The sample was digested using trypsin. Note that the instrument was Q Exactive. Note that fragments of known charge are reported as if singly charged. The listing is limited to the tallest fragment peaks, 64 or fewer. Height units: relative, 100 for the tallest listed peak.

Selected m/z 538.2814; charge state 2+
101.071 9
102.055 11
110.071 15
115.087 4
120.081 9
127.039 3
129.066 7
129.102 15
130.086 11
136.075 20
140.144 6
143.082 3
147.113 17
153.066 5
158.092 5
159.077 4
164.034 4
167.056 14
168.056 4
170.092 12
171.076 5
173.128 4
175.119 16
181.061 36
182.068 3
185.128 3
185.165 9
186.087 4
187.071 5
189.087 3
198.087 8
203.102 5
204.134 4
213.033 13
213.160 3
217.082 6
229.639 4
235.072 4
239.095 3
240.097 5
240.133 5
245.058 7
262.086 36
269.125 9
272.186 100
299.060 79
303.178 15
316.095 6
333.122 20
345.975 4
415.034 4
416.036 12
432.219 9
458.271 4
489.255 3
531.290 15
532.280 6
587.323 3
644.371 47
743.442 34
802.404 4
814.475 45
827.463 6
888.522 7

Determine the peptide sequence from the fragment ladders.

The precursor has m/z 538.2814 and charge 2+, which gives a neutral mass of 1074.548 Da.

y ladder, starting at 19.018 for water plus a proton, read from the C-terminus:
y1 175.119: +156.101 = R
y2 303.178: +128.059 = Q
y3 432.219: +129.041 = E
y4 531.290: +99.071 = V
y5 644.371: +113.081 = L/I
y6 743.442: +99.071 = V
y7 814.475: +71.033 = A
The gap from the last y ion to the whole peptide (MH+) is 261.08, which corresponds to a gap consistent with C(+57.02) + T, or M(+15.99) + N

b series, N-terminal end first, starting from the mass of a proton (1.007):
b2 262.086: +261.079 = a gap consistent with C(+57.02) + T, or M(+15.99) + N
b3 333.122: +71.036 = A

Partial sequence: {261.079}AVLVEQR. L = Leu or Ile.

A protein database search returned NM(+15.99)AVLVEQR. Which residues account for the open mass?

- NM(+15.99): calculated 261.078, observed 261.079
Peptide mass: 1074.549 Da (calculated).

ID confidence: 0.99
Fragment assignments: 175.119 is y1, 303.178 is y2, 432.219 is y3, 531.290 is y4, 644.371 is y5, 743.442 is y6, 814.475 is y7, 262.086 is b2, 333.122 is b3, 158.092 is y1-NH3, 198.087 is b2-CH4SO, 245.058 is b2-NH3, 269.125 is b3-CH4SO, 316.095 is b3-NH3, 101.071 is imm(Q), 102.055 is imm(E)